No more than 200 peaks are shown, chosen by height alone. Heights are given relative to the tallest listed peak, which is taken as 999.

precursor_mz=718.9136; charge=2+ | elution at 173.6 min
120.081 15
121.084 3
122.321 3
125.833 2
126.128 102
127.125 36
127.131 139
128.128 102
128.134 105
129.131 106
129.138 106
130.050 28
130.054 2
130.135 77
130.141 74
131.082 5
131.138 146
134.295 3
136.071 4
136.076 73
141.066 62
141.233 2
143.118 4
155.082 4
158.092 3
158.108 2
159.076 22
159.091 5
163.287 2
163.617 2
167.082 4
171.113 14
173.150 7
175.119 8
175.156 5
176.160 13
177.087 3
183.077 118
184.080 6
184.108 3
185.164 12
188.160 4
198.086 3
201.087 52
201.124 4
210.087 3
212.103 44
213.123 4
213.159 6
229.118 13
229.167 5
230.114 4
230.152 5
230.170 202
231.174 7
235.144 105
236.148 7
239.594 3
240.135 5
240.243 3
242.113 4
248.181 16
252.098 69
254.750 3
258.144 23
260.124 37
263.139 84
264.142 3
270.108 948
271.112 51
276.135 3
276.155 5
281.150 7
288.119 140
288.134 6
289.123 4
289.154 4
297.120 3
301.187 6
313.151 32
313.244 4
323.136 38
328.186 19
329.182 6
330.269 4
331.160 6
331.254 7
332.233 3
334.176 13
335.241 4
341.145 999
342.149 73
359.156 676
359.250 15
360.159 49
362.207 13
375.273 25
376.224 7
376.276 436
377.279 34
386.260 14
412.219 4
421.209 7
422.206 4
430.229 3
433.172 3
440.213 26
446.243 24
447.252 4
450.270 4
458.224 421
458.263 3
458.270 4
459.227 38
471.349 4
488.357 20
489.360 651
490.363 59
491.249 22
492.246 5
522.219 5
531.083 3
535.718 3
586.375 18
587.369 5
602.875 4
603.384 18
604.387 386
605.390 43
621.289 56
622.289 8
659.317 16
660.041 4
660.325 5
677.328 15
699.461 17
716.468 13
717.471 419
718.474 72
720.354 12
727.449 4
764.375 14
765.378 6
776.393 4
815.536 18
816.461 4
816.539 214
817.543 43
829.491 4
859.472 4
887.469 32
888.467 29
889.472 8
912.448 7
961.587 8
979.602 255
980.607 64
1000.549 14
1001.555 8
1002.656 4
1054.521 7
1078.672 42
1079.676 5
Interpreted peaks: 126.128 reporter ion, 127.125 reporter ion, 127.131 reporter ion, 128.128 reporter ion, 128.134 reporter ion, 129.131 reporter ion, 129.138 reporter ion, 130.135 reporter ion, 130.141 reporter ion, 131.082 internal-AS-CO, 131.138 reporter ion, 136.076 imm. Y, 141.066 internal-AS-H2O, 143.118 internal-AV-CO, 159.076 internal-AS, 171.113 internal-AV, 183.077 b2-H2O, 184.080 b2-H2O M+1, 185.164 internal-VL-CO, 201.087 b2, 201.124 internal-LD-CO, 212.103 internal-ASA-H2O, 213.159 internal-VL, 229.118 internal-LD, 230.114 internal-ASA, 230.170 cleaved tag, 231.174 cleaved tag M+1, 235.144 internal-VY-CO, 236.148 internal-VY-CO M+1, 240.135 internal-SAV-H2O, 258.144 internal-SAV, 260.124 a3, 263.139 internal-VY, 264.142 internal-VY M+1, 270.108 b3-H2O, 271.112 b3-H2O M+1, 288.119 b3, 289.123 b3 M+1, 328.186 internal-VLD, 329.182 internal-ASAV, 331.160 a4, 334.176 internal-AVY, 341.145 b4-H2O, 342.149 b4-H2O M+1, 359.156 b4, 359.250 y1-NH3, 360.159 b4 M+1, 362.207 internal-VYV, 376.224 internal-YVL, 376.276 y1, 377.279 y1 M+1, 421.209 internal-SAVY, 430.229 a5, 440.213 b5-H2O, 458.224 b5, 459.227 b5 M+1, 471.349 y2-H2O, 489.360 y2, 490.363 y2 M+1, 491.249 internal-YVLD, 586.375 y3-H2O, 604.387 y3, 605.390 y3 M+1, 621.289 b6, 622.289 b6 M+1, 699.461 y4-H2O, 816.539 y5, 817.543 y5 M+1, 961.587 y6-H2O, 979.602 y6, 980.607 y6 M+1, 1078.672 y7, 1079.676 y7 M+1
ID: (+42.01)-SASAVYVLDLK(+229.16)
Conf.: high
Mods: acetylation on the N-terminus and a TMT 6/10/11-plex tag on K11
Chemical formula: C63[13C]4H110N13[15N]O20
Monoisotopic mass: 1435.8125 Da
Backbone bonds with an ion: 8 of 10
Taxon: Homo sapiens
Neutral mass: 1435.813 Da
Residues the ladder does not order: S1-A2, V7-L8

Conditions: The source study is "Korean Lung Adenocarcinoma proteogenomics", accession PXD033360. Organism: Homo sapiens. Experimental condition: material: lung tissue; clinical group: never-smoker lung adenocarcinoma without EGFR or ALK alteration; extract: tryptic peptides, high-pH reversed-phase fraction, global proteome; fraction: 15. Protease: trypsin. MS/MS on Q Exactive, fragmentation by HCD.